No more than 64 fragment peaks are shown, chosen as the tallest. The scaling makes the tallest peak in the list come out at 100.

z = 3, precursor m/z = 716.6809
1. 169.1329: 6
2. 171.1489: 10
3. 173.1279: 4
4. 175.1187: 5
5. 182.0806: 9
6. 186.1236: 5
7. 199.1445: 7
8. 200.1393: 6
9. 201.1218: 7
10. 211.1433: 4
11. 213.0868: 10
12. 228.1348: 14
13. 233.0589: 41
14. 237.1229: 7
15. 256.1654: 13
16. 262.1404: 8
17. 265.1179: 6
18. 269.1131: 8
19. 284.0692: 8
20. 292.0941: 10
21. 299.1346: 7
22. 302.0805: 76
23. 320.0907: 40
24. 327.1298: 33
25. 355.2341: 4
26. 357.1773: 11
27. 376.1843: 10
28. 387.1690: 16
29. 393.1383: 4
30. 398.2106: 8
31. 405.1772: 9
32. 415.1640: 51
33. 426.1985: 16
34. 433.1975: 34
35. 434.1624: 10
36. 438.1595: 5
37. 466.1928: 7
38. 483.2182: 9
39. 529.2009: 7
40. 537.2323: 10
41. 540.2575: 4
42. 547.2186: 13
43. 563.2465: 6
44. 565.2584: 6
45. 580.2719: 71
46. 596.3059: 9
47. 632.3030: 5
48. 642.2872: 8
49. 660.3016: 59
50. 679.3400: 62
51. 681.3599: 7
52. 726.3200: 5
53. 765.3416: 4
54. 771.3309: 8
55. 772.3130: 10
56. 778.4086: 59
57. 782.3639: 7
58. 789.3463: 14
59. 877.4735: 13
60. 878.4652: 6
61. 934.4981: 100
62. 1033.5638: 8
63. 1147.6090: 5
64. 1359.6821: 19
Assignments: y2 +DK 262.1404, y3 +N 376.1843, y5 +FG 580.2719, y6 +V 679.3400, y7 +V 778.4086, y8 +V 877.4735, y9 +G 934.4981, y10 +V 1033.5638, y11 +N 1147.6090, y13 +PD 1359.6821, b2 +(fo)-GM(ox) 233.0589, b3 +S 320.0907, b5 +LN 547.2186, b6 +L 660.3016, b7 +E 789.3463, y5-NH3 563.2465, b3-H2O 302.0805, b4-H2O 415.1640, b5-CH4SO 483.2182, b6-CH4SO 596.3059, b6-H2O 642.2872, b7-H2O 771.3309, b7-NH3 772.3130, a3 292.0941, a6 632.3030, VV-CO internal 171.1489, SL-CO internal 173.1279, VV internal 199.1445, LN-CO internal 200.1393, SL internal 201.1218, PD internal 213.0868, LN internal 228.1348, VGV internal 256.1654, PDN internal 327.1298, VGVV internal 355.2341, NLE internal 357.1773, PDNV internal 426.1985
Top candidate: (fo)-GM(ox)SLNLEPDNVGVVVFGNDK (prob. 0.90)
Modified residues: formylation on the N-terminus and oxidation on M2 | Formula: C92H146N24O33S | Share of listed intensity explained: 80% | Cleavages seen: 14 of 19 | Protein: ATP synthase F(1) complex subunit alpha, mitochondrial (ATP5F1A, P19483) | Organism: Bos taurus | Measured neutral mass: 2147.021 Da

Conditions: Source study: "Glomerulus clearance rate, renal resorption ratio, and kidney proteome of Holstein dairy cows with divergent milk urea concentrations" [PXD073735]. The sample originates from Bos taurus. Conditions of this sample: strain: German Holstein; material: kidney cortex and medulla; medium: total mixed ration, 15% crude protein. Enzymatic digestion was performed using trypsin. For these measurements the instrument was Q Exactive HF.